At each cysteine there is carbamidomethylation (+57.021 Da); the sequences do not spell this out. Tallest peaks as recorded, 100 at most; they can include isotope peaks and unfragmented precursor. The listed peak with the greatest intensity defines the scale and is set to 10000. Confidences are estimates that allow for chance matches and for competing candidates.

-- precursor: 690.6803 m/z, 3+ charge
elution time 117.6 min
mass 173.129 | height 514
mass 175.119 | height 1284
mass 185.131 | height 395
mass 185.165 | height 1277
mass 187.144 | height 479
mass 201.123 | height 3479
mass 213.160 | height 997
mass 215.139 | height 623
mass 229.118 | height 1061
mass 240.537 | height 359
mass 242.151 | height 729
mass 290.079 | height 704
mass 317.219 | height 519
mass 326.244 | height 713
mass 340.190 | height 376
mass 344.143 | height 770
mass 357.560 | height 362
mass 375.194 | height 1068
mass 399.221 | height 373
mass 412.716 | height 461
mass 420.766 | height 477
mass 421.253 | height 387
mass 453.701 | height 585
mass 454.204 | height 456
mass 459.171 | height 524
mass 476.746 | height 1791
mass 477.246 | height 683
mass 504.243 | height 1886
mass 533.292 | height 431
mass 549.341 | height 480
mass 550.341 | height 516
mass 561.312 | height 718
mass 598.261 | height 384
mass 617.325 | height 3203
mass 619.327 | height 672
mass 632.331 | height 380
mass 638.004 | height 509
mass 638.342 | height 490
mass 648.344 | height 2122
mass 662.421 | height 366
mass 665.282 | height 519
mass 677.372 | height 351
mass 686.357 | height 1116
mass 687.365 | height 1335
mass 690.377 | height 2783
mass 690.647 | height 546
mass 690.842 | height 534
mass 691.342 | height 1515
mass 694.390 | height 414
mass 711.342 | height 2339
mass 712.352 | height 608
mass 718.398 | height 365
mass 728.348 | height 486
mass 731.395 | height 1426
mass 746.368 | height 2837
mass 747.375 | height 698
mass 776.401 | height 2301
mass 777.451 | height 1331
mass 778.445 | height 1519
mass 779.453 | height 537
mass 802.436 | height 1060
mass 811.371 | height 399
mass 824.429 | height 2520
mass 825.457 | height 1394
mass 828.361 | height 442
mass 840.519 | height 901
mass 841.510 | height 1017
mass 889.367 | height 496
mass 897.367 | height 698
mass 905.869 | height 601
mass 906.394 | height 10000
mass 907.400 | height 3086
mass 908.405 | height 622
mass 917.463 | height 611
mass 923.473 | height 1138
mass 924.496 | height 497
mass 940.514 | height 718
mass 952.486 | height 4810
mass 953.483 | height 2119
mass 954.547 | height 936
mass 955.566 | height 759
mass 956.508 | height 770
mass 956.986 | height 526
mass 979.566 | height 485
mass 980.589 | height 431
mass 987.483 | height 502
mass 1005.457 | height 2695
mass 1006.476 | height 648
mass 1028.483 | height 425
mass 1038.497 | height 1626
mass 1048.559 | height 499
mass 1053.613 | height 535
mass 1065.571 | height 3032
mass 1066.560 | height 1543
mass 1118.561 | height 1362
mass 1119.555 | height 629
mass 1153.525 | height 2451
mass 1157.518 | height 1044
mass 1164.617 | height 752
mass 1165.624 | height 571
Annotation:
175.119  y1+
375.194  y3+
504.243  y4+
617.325  y5+
746.368  y6+
906.394  y7+
453.701  y7++
1005.457  y8+
1118.561  y9+
598.261  b5+
711.342  b6+
824.429  b7+
412.716  b7++
952.486  b8+
476.746  b8++
1065.571  b9+
533.292  b9++
728.348  y6-H2O+
889.367  y7-NH3+
1048.559  b9-NH3+
924.496  a8+
185.165  int. LV-CO
213.160  int. LV
242.151  int. LQ
290.079  int. CE
477.246  int. HPEI
454.204  y7++ isotope
712.352  b6+ isotope
747.375  y6+ isotope
907.400  y7+ isotope
908.405  y7+ 2nd isotope
953.483  b8+ isotope
1119.555  y9+ isotope
Possible peptides:
1) FSHPEILQLVCELEAER (0.99)
Modifications: only the fixed ones | Monoisotopic mass: 2069.0252 Da | Precursor mass error: -2.9 ppm | Matched intensity: 49% | Cleavages seen: 11 of 16 | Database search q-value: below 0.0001 | From protein: 5'-deoxynucleotidase HDDC2 (Hddc2, A0A8C2MQI1) | Protein positions: 170-186 | Stretches of unproven order: F1-E5, A15-E16
Likely interfering peptide: DLDDFQSWLSR (2+, m/z 691.32): b2+ 229.118, b3+ 344.143, b4+ 459.171, y4+ 561.312, y5+ 648.344, y6+ 776.401, y7+ 923.473, y8+ 1038.497, y9+ 1153.525

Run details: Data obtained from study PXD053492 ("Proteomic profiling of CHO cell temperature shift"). Sample organism: Cricetulus griseus. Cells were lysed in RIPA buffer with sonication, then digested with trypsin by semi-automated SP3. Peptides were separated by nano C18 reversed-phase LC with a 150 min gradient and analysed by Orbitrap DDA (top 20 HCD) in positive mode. Experimental condition: strain: CHO-K1 (monoclonal antibody producing); material: cells; medium: SFM-II; treatment: 37 °C (no shift). The proteins were cleaved with trypsin. The instrument in this experiment was Orbitrap Eclipse; ions were fragmented by HCD.